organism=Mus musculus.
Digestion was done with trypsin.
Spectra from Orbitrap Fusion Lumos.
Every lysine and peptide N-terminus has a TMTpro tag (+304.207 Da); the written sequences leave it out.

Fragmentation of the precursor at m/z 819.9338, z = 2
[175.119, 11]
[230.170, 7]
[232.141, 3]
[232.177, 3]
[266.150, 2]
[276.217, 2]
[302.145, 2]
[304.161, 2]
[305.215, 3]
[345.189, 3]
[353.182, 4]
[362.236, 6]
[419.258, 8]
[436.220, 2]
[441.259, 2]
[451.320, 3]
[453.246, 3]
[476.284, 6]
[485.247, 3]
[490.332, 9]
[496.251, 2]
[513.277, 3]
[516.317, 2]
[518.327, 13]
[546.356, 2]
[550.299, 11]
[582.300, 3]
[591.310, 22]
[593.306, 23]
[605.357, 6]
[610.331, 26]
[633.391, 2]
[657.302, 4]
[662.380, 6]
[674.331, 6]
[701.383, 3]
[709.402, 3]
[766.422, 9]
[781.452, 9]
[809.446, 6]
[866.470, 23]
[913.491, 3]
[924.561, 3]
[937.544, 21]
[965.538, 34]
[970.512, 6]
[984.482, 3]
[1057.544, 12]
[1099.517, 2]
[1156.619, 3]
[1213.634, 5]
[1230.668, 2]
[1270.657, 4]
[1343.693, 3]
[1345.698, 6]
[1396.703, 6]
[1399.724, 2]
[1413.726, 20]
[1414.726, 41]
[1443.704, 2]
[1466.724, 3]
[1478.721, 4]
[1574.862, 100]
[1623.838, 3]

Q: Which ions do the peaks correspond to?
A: 175.119 [y(1)], 674.331 [y(6)], 362.236 [b(1)], 419.258 [b(2)], 518.327 [b(3)], 605.357 [b(4)], 662.380 [b(5)], 809.446 [b(6)], 866.470 [b(7)], 965.538 [b(8)], 345.189 [y(3)-64], 513.277 [y(5)-64], 610.331 [y(6)-64], 657.302 [y(6)-17], 709.402 [y(7)-64], 766.422 [y(8)-64], 913.491 [y(9)-64], 970.512 [y(10)-64], 1057.544 [y(11)-64], 1156.619 [y(12)-64], 1213.634 [y(13)-64], 490.332 [a(3)], 781.452 [a(6)], 937.544 [a(8)], 266.150 [int PPA], 353.182 [int PPAS], 305.215 [intact tag]

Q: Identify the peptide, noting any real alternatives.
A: GGVSGFGVPPASM[+15.9949]R
Conf.: confident, 99%

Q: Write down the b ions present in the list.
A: b1, b2, b3, b4, b5, b6, b7 and b8.

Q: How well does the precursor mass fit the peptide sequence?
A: Theory gives m/z 819.9333; the error is then +0.6 ppm.

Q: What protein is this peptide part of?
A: Derlin-1 (Derl1, Q99J56), residues 215 to 228.